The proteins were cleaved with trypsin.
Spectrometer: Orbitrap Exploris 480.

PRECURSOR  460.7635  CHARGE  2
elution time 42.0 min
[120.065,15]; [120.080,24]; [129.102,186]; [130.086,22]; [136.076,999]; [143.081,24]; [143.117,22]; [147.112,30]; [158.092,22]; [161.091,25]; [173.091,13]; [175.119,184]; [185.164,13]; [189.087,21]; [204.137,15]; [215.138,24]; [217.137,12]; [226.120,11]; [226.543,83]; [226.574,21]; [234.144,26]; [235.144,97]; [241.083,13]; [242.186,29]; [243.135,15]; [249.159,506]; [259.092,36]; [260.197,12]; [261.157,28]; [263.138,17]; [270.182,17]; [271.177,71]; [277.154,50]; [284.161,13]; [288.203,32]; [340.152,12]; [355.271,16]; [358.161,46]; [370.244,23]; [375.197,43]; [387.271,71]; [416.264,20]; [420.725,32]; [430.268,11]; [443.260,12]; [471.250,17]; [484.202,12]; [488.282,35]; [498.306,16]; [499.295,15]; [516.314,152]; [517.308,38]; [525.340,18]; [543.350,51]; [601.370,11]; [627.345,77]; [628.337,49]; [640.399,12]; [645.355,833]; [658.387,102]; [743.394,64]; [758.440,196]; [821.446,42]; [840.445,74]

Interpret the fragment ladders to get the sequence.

Neutral mass 919.512 Da (precursor m/z 460.7635, 2+).

The y ions, taken from the C-terminus, build up from water plus a proton (19.018):
y1 147.112: +128.094 = K
y2 204.137: +57.025 = G
y3 261.157: +57.020 = G
y4 375.197: +114.040 = N
y5 488.282: +113.085 = L/I
y6 601.370: +113.088 = L/I
y7 658.387: +57.017 = G
y8 821.446: +163.059 = Y
From the last y ion to the intact peptide (MH+): 99.07 = V

The match is VYGILNGGK (calculated mass 919.513 Da). These steps cannot tell L from I.

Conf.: secure
Explained peaks: y1+ at 147.112; y2+ at 204.137; y3+ at 261.157; y4+ at 375.197; y5+ at 488.282; y6+ at 601.370; y7+ at 658.387; y8+ at 821.446; b2+ at 263.138; y1-H2O+ at 129.102; y1-NH3+ at 130.086; y5-NH3+ at 471.250; a2+ at 235.144; Y immonium at 136.076
Probable co-eluting peptide: STLKLPPEEQLK [z=3] - b2+ at 189.087; y2+ at 260.197; b4+ at 430.268; b5+ at 543.350; b6+ at 640.399; y6+ at 743.394; y7+ at 840.445